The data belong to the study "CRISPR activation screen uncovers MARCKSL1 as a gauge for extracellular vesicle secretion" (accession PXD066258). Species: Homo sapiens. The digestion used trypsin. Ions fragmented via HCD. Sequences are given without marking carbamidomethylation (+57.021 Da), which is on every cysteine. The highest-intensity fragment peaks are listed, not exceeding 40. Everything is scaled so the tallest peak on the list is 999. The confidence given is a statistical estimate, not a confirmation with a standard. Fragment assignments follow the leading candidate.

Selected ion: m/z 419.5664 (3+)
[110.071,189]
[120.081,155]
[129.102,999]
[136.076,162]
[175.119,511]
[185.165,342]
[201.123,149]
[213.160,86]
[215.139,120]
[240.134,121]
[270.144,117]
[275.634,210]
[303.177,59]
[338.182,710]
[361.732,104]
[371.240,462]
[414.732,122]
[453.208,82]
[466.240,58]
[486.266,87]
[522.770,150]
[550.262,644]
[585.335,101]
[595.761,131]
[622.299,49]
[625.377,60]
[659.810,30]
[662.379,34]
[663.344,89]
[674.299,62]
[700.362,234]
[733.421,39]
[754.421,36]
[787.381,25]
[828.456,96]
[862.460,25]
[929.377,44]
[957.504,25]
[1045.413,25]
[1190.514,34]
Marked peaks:
ion	m/z
y1 +R	175.119
y3 +PV	371.240
y4 +D	486.266
y5 +V	585.335
y6 +D	700.362
y7 +K	828.456
y7++	414.732
y8 +E	957.504
y9++ +S	522.770
b2 +VL	213.160
a2	185.165
Ranked matches:
1. VLSEKDVDPVR (confidence 99%)
Elemental formula: C54H93N15O19
Calculated mass: 1255.6772 Da
Precursor error: +0.1 ppm
Explained intensity: 33%
Cleavages seen: 8 of 10
Source protein: DNA-directed RNA polymerase II subunit RPB1 (POLR2A, P24928)
Protein's organism: Homo sapiens
Observed mass: 1255.677 Da
Residues whose order the peaks leave open: V1-L2, P9-V10